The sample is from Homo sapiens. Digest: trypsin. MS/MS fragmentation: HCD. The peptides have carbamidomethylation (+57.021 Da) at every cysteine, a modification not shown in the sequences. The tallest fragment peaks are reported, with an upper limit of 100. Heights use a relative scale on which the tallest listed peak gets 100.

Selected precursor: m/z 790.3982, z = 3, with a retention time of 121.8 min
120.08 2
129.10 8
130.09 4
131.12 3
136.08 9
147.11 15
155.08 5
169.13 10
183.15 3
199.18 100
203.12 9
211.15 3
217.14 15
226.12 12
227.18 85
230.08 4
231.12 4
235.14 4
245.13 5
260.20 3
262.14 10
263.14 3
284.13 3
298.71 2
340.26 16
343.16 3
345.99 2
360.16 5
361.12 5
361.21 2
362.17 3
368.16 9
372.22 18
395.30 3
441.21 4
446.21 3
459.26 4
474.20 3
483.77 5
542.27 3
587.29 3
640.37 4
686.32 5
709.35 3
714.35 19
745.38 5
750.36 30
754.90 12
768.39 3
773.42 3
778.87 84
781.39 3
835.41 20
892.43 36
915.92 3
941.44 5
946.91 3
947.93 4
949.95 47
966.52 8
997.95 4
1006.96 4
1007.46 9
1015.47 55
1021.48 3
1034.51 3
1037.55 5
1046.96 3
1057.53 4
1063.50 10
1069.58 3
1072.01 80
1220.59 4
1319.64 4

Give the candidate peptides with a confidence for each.
LIIMDNLGPEQERDTGQSPQK
Confidence: confident, 99%
Alternatives: nothing close

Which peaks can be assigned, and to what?
129.10 is y_1-H2O | 130.09 is y_1-NH3 | 147.11 is y_1 | 155.08 is int. GP | 199.18 is a_2 | 217.14 is int. IM-CO | 226.12 is int. PQ | 227.18 is b_2 | 230.08 is int. DN | 245.13 is int. IM | 284.13 is int. GPE | 340.26 is b_3 | 360.16 is int. IMD | 361.12 is int. MDN | 372.22 is y_3 | 441.21 is int. QSPQ | 459.26 is y_4 | 474.20 is int. IMDN | 745.38 is y_7 | 750.36 is y_13^2+ | 778.87 is y_14^2+ | 835.41 is y_15^2+ | 892.43 is y_16^2+ | 941.44 is y_17-NH3^2+ | 949.95 is y_17^2+ | 1006.96 is y_18-NH3^2+ | 1007.46 is y_18-NH3^2+ 13C | 1015.47 is y_18^2+ | 1063.50 is y_19-NH3^2+ | 1072.01 is y_19^2+

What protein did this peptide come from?
Signal-induced proliferation-associated 1-like protein 3 (SIPA1L3, O60292), residues 1517 to 1537.

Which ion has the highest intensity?
It is a_2 at m/z 199.18: the first 2 residues (LI), charge 1+, minus CO.